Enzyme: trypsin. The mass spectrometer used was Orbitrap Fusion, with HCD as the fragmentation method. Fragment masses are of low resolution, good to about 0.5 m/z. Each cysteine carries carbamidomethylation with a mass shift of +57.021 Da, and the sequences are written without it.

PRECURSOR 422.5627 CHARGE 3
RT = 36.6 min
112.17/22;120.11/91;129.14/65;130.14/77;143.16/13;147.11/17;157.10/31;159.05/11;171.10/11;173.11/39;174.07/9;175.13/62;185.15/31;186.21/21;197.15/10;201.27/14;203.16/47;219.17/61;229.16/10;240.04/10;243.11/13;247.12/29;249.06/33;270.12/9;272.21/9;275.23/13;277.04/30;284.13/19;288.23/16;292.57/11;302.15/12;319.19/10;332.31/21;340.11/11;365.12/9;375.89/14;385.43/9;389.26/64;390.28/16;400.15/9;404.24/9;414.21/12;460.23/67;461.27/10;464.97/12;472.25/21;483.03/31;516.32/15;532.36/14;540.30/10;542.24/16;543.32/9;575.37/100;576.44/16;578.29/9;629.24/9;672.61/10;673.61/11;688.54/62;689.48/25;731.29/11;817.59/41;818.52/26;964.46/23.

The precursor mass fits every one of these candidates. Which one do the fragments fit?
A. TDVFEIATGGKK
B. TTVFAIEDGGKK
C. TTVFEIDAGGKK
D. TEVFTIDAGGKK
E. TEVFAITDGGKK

Option C, TTVFEIDAGGKK. The counts of b and y ions that match are 4 for A, 10 for B, 15 for C, 9 for D and 4 for E.

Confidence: confident
Marked peaks: 147.11 (y1 +K); 275.23 (y2 +K); 332.31 (y3 +G); 389.26 (y4 +G); 460.23 (y5 +A); 575.37 (y6 +D); 288.23 (y6++); 688.54 (y7 +I); 817.59 (y8 +E); 964.46 (y9 +F); 483.03 (y9++); 532.36 (y10++ +V); 203.16 (b2 +TT); 302.15 (b3 +V); 578.29 (b5 +FE); 129.14 (y1-H2O); 185.15 (b2-H2O); 284.13 (b3-H2O); 175.13 (a2); 120.11 (F immonium); 390.28 (y4 13C); 461.27 (y5 13C); 576.44 (y6 13C); 689.48 (y7 13C); 818.52 (y8 13C)